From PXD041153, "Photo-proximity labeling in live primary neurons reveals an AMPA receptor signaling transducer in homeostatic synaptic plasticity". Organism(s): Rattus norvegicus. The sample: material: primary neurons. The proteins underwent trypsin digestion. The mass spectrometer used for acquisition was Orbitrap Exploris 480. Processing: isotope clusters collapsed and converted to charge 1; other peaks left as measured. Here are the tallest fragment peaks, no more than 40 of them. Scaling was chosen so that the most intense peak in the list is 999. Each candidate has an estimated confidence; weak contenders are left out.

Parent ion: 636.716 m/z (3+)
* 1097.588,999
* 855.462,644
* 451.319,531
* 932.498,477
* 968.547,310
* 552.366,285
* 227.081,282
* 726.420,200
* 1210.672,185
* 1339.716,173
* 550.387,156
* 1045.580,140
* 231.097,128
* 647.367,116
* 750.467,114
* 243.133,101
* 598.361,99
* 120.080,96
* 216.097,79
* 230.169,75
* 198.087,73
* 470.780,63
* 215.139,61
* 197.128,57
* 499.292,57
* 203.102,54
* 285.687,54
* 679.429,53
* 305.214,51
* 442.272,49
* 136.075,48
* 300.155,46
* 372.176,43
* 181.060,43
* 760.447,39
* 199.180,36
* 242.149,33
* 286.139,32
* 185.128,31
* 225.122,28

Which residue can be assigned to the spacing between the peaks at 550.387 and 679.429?
The spacing comes out at 129.042. That corresponds to glutamate (E), residue mass 129.043.

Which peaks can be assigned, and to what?
ion	m/z
y1 +K(tmtpro)	451.32
y2 +V	550.39
y3 +E	679.43
y4 +A	750.47
b3 +(tmtpro)-DLN	647.37
b4 +L	760.45
b6 +DG	932.50
b7 +I	1045.58
LDG internal	286.14
AEV internal	300.16
cleaved tag	305.21

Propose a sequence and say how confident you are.
(tmtpro)-DLNLDGIIAEVK(tmtpro), very high, 99%

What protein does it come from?
Type II keratin Kb24 (Krt84, A6KCQ4), residues 339 to 350.

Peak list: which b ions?
b3, b4, b6 and b7.

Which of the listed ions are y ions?
y1, y2, y3 and y4.